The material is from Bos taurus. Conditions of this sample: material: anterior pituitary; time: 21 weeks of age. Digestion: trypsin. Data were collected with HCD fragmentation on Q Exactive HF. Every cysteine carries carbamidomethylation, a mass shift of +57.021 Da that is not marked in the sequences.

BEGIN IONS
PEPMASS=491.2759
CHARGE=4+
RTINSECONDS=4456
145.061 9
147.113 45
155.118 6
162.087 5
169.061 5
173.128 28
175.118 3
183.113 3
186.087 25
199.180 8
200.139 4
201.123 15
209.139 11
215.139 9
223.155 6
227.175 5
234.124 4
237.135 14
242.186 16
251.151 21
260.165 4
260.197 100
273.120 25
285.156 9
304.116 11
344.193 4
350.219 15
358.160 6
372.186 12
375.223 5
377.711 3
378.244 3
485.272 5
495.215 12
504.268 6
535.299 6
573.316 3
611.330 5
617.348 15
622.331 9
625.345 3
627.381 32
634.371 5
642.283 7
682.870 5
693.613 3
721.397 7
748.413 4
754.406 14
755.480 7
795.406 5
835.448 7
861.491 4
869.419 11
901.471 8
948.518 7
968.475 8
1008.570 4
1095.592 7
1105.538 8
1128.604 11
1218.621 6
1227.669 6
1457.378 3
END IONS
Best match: LSGQVLHVGGIFHLEDIK, firm, 99%
PTMs: none
Chemical formula: C90H144N24O25
Theoretical neutral mass: 1961.0734 Da
Precursor mass error: +0.5 ppm
Matched intensity: 66%
Bond coverage: 13 of 17
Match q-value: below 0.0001
Source protein: FRAS1-related extracellular matrix protein 2 (FREM2, F1MFH3)
Neutral mass: 1961.074 Da
Order taken from the database: L1-S2, G3-V5
Fragment assignments: 147.113 [y1]; 260.197 [y2]; 375.223 [y3]; 504.268 [y4]; 617.348 [y5]; 754.406 [y6]; 377.711 [y6++]; 901.471 [y7]; 1128.604 [y10]; 1227.669 [y11]; 682.870 [y12++]; 201.123 [b2]; 485.272 [b5]; 948.518 [b10]; 242.186 [y2-H2O]; 183.113 [b2-H2O]; 721.397 [b14-NH3++]; 173.128 [a2]; 145.061 [internal SG]; 186.087 [internal GQ]; 209.139 [internal HV-CO]; 223.155 [internal LH-CO]; 237.135 [internal HV]; 251.151 [internal LH]; 273.120 [internal SGQ]; 285.156 [internal GQV]; 350.219 [internal VLH]; 358.160 [internal LED]; 372.186 [internal SGQV]